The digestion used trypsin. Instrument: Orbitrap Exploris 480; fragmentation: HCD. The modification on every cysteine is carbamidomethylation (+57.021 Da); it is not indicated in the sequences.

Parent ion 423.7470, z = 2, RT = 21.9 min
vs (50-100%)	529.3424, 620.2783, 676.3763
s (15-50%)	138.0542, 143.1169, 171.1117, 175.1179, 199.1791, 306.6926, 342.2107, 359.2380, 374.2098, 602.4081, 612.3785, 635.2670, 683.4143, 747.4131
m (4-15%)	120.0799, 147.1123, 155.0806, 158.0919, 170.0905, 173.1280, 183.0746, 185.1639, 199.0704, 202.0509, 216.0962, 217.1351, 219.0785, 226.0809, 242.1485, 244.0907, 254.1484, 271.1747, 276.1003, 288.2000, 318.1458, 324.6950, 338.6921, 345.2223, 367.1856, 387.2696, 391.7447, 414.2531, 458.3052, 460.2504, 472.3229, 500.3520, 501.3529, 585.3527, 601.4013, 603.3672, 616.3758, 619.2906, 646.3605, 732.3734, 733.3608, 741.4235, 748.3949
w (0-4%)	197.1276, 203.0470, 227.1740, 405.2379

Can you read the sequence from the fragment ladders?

The neutral mass calculated from the precursor m/z 423.7470 and charge 2+ is 845.479 Da.

y-ion series, C-terminus onward, starting at 19.018 (water plus a proton):
y1 175.1179: +156.1001 = R
y2 288.2000: +113.0821 = L/I
y3 359.2380: +71.0380 = A
y4 472.3229: +113.0849 = L/I
y5 529.3424: +57.0195 = G
y6 676.3763: +147.0339 = M(+15.99)
y7 747.4131: +71.0368 = A
From the end of the y ladder to the whole peptide (MH+): 99.07 = V

b-ion series, N-terminus onward, starting at 1.007 (a proton):
b2 171.1117: +170.1044 = tentatively A + V, or G + L/I, order unknown
b3 318.1458: +147.0341 = M(+15.99)

The peptide matched here is VAM[Oxidation]GLALR; its mass is calculated as 845.479 Da. Telling L from I takes more than these masses.

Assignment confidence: 99%
Explained peaks: 175.1179 y1, 288.2000 y2, 359.2380 y3, 472.3229 y4, 529.3424 y5, 676.3763 y6, 338.6921 y6²⁺, 747.4131 y7, 374.2098 y7²⁺, 171.1117 b2, 318.1458 b3, 158.0919 y1-NH3, 271.1747 y2-NH3, 342.2107 y3-NH3, 612.3785 y6-CH4SO, 306.6926 y6-CH4SO²⁺, 683.4143 y7-CH4SO, 254.1484 b3-CH4SO, 143.1169 a2, 391.7447 p-CH4SO²⁺, 219.0785 int AM[Oxidation], 242.1485 int GLA, 276.1003 int AM[Oxidation]G